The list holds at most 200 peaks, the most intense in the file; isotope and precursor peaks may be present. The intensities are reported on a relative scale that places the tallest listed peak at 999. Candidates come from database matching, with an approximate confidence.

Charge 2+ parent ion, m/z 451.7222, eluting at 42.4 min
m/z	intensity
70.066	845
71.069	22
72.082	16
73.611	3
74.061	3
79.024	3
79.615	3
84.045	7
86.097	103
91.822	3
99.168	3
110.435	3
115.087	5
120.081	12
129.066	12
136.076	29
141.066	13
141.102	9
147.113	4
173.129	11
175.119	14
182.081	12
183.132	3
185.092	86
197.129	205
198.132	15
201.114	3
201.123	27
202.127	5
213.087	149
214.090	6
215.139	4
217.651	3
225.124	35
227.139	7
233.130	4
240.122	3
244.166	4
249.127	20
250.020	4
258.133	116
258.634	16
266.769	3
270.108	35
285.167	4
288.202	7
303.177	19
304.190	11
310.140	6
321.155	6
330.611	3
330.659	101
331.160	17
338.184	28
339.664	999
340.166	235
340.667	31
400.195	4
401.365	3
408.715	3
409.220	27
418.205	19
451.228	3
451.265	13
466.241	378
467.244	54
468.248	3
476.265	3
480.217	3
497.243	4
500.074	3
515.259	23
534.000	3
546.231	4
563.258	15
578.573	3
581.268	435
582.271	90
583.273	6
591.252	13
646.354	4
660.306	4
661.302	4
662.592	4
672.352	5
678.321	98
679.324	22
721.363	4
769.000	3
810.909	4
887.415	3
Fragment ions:
- y6 2+, 339.66
- immonium P, 70.07
- y5, 581.27
- y4, 466.24
- y6 2+ isotope, 340.17
- a2, 197.13
- int. PD, 213.09
- immonium L/I, 86.10
- y6-H2O 2+, 330.66
- y6, 678.32
- y5 isotope, 582.27
- int. PD-CO, 185.09
- y4 isotope, 467.24
- b2, 225.12
- int. PDG, 270.11
- y6 2+ 2nd isotope, 340.67
- immonium Y, 136.08
- y2, 338.18
- y3, 409.22
- immonium P isotope, 71.07
- y6 isotope, 679.32
- y6-H2O 2+ isotope, 331.16
- a2 isotope, 198.13
- y5-H2O, 563.26
- int. GA, 129.07
- y1, 182.08
- a1, 84.05
- y5 2nd isotope, 583.27
- y2-NH3, 321.16
- int. PD isotope, 214.09
- b7, 721.36
- int. DGAR, 400.20
- y6-H2O, 660.31
- int. GAR, 285.17
- y4 2nd isotope, 468.25
Top hit: (pyro)-QLPDGARY
Confidence: 0.99
Chemical formula: C40H59N11O13 | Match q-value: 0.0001 | Stretches of unproven order: Q1-L2

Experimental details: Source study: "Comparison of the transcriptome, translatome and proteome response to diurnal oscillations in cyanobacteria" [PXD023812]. Taxon: Synechocystis sp. PCC 6803 substr. GT-I. Sample conditions: strain: PCC 6803 substrain GT-I; material: cells; medium: BG-11; setting: turbidostat photobioreactor, artificial day-night light regime, 7% CO2. Enzyme used for proteolysis: trypsin. Instrument used: Q Exactive HF. Fragmentation used: HCD.